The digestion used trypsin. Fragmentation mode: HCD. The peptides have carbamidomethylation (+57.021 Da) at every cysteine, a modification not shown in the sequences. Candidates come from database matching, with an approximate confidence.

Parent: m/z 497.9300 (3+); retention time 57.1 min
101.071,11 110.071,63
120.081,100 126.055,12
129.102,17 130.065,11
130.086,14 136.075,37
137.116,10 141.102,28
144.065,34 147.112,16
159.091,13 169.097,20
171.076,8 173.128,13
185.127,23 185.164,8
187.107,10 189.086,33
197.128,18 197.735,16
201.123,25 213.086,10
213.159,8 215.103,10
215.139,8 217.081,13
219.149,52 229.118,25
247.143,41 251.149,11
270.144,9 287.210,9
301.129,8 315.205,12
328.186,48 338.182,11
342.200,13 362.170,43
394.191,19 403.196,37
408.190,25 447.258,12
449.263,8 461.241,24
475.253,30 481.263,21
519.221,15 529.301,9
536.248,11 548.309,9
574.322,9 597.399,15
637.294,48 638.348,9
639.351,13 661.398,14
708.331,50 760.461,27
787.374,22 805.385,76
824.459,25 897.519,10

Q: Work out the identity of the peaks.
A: 147.112 (y1 +K), 408.190 (y3 +CT), 536.248 (y4 +Q), 637.294 (y5 +T), 708.331 (y6 +A), 805.385 (y7 +P), 403.196 (y7^2), 247.143 (b2 +VF), 461.241 (b4 +VD), 574.322 (b5 +L), 129.102 (y1-H2O), 130.086 (y1-NH3), 519.221 (y4-NH3), 787.374 (y7-H2O), 394.191 (y7-H2O^2), 219.149 (a2), 270.144 (PAT internal), 328.186 (VDL internal), 342.200 (DLL internal), 362.170 (FVD internal), 475.253 (FVDL internal), 101.071 (Q immonium), 120.081 (F immonium)

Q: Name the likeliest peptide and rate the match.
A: VFVDLLPATQCTK - 90%

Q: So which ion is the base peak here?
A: The peak at m/z 120.081 belongs to F immonium, i.e. the immonium ion of phenylalanine.

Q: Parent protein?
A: N-alpha-acetyltransferase 25, NatB auxiliary subunit (NAA25, Q14CX7), residues 371 to 383.

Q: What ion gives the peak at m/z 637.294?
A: m/z 637.294 is labelled y5, which refers to the last 5 residues (TQCTK), charge 1+.

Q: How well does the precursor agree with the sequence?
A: With a calculated m/z of 497.9340, the error comes to -8.1 ppm.